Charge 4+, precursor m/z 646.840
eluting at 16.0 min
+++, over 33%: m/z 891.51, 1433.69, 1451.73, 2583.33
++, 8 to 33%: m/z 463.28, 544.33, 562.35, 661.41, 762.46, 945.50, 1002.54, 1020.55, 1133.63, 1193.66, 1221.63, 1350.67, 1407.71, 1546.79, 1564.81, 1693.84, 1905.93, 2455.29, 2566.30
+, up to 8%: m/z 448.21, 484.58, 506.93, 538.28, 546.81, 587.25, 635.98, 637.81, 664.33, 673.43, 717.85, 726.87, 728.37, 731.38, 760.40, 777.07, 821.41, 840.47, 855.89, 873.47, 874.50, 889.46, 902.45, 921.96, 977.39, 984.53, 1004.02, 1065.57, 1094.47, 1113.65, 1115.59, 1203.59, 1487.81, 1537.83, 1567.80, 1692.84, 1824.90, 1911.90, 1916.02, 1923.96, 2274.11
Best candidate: KKTSKVGESFEETLEETVVSTKK (very strong, 99%)
Mods: none
Molecular formula: C112H190N28O41
Calculated mass: 2583.3643 Da
Intensity explained: 58%
Backbone bonds with an ion: 10 of 22
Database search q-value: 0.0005
Protein: Alpha-internexin (Ina, P23565)
Location: 466-488
Neutral mass: 2583.331 Da
Order taken from the database: K1-F10, S20-K23
Fragment matches: y4 = 463.28; y5 = 562.35; y6 = 661.41; y7 = 762.46; y8 = 891.51; y9 = 1020.55; y10 = 1133.63; b10^2+ = 546.81; b11 = 1221.63; b12 = 1350.67; b13 = 1451.73; b13^3+ = 484.58; b14 = 1564.81; b15 = 1693.84; b17 = 1923.96; y5-H2O = 544.33; y9-H2O = 1002.54; b8-H2O = 840.47; b10-NH3^2+ = 538.28; b13-H2O = 1433.69; b13-NH3^2+ = 717.85; b14-H2O = 1546.79; b17-H2O = 1905.93

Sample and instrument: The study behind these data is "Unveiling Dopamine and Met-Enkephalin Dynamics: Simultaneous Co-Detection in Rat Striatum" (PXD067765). The sample analysed here came from Rattus norvegicus. Fast-scan cyclic voltammetry at carbon microelectrodes was used to co-detect dopamine and met-enkephalin release in rat striatal slices under electrical stimulation of varying parameters. Peptides released from slices were captured on C18 microbeads and analysed by mass spectrometry to validate the enkephalin signals. Which protease was used? None; the peptides were measured undigested. The spectra were recorded on timsTOF Pro 2.